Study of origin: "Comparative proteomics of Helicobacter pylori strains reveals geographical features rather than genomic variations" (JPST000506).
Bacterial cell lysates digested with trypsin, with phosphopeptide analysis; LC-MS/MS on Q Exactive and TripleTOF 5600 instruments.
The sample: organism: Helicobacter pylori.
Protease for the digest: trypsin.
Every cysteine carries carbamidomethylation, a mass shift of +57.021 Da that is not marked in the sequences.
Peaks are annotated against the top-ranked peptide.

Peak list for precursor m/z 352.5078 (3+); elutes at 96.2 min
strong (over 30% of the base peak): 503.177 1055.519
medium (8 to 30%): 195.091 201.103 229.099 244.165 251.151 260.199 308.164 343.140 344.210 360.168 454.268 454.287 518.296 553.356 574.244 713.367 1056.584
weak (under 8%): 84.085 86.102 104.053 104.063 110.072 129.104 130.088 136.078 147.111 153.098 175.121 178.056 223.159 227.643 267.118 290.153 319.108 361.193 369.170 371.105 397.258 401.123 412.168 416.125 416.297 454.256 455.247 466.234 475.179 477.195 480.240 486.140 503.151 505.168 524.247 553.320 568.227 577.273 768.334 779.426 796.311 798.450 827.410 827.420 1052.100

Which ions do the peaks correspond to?
503.177	b4
454.268	y4
343.140	b3
553.356	y5
201.103	a2
229.099	b2
713.367	y6
260.199	y2
130.088	y1-NH3
397.258	y3
129.104	y1-H2O
475.179	a4
827.420	y7
486.140	b4-NH3
104.053	M immonium
110.072	H immonium
147.111	y1
796.311	b7
227.643	y4(2+)

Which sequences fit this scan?
- PMNCVGHIK (secure, 99%)

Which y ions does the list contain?
y1, y2, y3, y4, y5, y6 and y7.

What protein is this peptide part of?
Threonine--tRNA ligase (thrS, P56071, Helicobacter pylori), residues 307 to 315.

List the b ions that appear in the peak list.
b2, b3, b4 and b7.

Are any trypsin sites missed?
Zero.